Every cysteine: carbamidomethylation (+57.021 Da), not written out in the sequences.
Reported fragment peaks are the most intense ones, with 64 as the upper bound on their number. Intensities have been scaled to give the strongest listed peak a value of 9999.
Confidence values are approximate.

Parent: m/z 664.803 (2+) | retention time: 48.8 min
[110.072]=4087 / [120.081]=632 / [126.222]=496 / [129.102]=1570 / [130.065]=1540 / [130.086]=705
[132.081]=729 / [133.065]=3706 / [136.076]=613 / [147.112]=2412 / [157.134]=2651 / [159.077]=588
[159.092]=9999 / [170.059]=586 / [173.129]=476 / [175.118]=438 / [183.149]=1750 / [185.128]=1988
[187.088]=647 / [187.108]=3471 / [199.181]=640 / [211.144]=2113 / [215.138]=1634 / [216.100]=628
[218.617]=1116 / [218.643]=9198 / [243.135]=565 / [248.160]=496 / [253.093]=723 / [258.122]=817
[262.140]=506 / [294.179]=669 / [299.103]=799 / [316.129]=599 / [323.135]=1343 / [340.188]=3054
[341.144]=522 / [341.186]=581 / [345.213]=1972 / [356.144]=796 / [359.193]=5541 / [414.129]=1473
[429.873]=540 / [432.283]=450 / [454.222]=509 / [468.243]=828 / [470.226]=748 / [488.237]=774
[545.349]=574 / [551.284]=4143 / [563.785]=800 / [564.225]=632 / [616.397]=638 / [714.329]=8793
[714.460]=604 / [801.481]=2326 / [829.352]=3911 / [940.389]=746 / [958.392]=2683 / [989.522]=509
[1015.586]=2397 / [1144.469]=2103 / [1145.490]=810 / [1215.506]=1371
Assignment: IAWEDPEEPDK
Confidence in the match: 0.99
Other candidates: n/a
Chemical formula: C59H85N13O22
Theoretical neutral mass: 1327.5932 Da
Cleavages seen: 9 of 10
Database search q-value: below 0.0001
From protein: Acetyl-CoA carboxylase, isoform A (Acc, A1Z784)
Neutral mass: 1327.591 Da
Fragment assignments: 129.10: y1-H2O, 130.09: y1-NH3, 147.11: y1, 157.13: a2, 159.09: immonium W, 185.13: b2, 258.12: AW internal, 262.14: y2, 316.13: WE internal, 341.19: y3-H2O, 356.14: PEE internal, 359.19: y3, 470.23: y4-H2O, 488.24: y4, 564.23: y9-NH3^2, 714.33: y6, 829.35: y7, 940.39: y8-H2O, 958.39: y8, 1144.47: y9, 1215.51: y10

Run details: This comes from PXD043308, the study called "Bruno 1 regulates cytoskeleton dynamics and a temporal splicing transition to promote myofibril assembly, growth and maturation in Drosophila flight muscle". The biological material was derived from Drosophila melanogaster. Recorded for this sample: material: flight muscle. Protease: trypsin. Spectra were acquired by HCD fragmentation; the instrument was Q Exactive HF.